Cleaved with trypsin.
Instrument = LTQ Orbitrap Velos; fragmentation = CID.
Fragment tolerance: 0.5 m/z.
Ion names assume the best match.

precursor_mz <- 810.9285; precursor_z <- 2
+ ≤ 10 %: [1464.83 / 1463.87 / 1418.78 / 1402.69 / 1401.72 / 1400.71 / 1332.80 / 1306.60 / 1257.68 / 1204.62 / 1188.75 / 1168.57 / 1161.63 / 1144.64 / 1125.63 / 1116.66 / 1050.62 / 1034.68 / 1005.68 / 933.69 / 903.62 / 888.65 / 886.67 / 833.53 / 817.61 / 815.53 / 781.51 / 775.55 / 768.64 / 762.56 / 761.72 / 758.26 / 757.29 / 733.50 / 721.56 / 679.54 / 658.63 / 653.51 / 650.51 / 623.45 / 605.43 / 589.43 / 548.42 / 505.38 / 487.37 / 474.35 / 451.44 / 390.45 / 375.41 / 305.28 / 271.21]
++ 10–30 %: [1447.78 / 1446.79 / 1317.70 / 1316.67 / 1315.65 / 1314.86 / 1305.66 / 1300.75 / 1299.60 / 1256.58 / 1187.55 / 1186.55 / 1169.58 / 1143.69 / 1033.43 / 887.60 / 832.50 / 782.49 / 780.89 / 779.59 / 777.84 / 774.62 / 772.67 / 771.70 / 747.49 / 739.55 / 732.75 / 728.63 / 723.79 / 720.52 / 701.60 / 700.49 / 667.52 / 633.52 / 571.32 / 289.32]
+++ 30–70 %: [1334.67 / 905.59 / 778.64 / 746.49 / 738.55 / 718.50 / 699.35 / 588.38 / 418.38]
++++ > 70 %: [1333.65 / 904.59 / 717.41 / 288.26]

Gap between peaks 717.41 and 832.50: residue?
The spacing of 115.09 matches aspartate (D), whose residue mass is 115.03.

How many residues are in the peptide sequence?
11 residues.

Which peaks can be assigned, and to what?
m/z 271.21: y2-17
m/z 288.26: y2
m/z 390.45: a1
m/z 418.38: b1
m/z 474.35: y4
m/z 487.37: b2-18
m/z 505.38: b2
m/z 571.32: y5-17
m/z 588.38: y5
m/z 589.43: y5 M+1
m/z 605.43: a3
m/z 633.52: b3
m/z 667.52: b9^2+
m/z 717.41: y6
m/z 718.50: y6 M+1
m/z 815.53: y7-17
m/z 832.50: y7
m/z 833.53: y7 M+1
m/z 886.67: b5-18
m/z 887.60: b5-17
m/z 888.65: b5-17 M+1
m/z 904.59: b5
m/z 905.59: b5 M+1
m/z 1116.66: y9
m/z 1204.62: b8
m/z 1315.65: b9-18
m/z 1316.67: b9-17
m/z 1317.70: b9-17 M+1
m/z 1333.65: b9
m/z 1334.67: b9 M+1
m/z 1418.78: a10
m/z 1446.79: b10
m/z 1447.78: b10 M+1

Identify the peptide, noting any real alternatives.
(itraq8)-ISQRDENGELR
Assignment confidence: 99%

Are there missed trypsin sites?
1 missed: after R4.

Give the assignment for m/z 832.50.
Ion y7 is the peak at m/z 832.50: the last 7 residues (DENGELR), charge 1+.

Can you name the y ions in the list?
y2, y4, y5, y6, y7 and y9.